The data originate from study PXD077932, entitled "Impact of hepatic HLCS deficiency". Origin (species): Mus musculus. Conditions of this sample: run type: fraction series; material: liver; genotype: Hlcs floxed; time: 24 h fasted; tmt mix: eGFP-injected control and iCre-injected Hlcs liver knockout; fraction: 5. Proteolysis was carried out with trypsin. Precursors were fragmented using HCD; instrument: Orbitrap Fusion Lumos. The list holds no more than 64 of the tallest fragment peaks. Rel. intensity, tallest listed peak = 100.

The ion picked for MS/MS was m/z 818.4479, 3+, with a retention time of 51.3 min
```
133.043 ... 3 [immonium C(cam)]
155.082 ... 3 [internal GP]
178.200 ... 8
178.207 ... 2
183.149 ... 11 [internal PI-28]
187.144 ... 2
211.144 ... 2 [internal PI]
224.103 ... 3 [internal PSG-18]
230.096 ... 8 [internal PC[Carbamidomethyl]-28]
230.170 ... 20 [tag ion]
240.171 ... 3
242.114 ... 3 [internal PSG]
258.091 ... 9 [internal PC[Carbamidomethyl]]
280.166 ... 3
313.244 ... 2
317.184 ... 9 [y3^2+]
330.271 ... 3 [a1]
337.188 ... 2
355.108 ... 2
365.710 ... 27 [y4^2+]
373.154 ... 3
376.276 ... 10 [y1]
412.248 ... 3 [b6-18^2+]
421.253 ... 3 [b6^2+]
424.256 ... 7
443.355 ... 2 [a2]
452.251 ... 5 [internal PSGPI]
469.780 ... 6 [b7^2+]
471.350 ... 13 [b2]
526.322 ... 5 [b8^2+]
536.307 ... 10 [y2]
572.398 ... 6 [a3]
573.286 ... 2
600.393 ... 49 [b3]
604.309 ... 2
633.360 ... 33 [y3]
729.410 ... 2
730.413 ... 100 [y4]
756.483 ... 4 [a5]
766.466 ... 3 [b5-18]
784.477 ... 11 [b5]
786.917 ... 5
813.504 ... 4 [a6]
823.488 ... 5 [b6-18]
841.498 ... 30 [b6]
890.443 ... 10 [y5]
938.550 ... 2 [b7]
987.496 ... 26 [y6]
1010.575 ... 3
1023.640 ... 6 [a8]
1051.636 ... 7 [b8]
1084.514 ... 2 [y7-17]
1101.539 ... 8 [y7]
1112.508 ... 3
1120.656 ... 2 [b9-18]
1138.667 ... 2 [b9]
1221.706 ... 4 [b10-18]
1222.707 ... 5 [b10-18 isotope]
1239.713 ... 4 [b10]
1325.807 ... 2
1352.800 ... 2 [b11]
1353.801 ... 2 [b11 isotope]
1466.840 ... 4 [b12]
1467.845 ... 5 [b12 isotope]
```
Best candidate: K[TMT6plex]LEPSGPISTINPC[Carbamidomethyl]PPC[Carbamidomethyl]K[TMT6plex] (strong, 95%)
Modified residues: a TMT 6/10/11-plex tag on K1, carbamidomethylation on C14, carbamidomethylation on C17 and a TMT 6/10/11-plex tag on K18; Elemental formula: C102[13C]8H183N25[15N]2O31S2; Calculated mass: 2452.3224 Da; Bond coverage: 15 of 17; Stretches of unproven order: K1-L2, P4-S5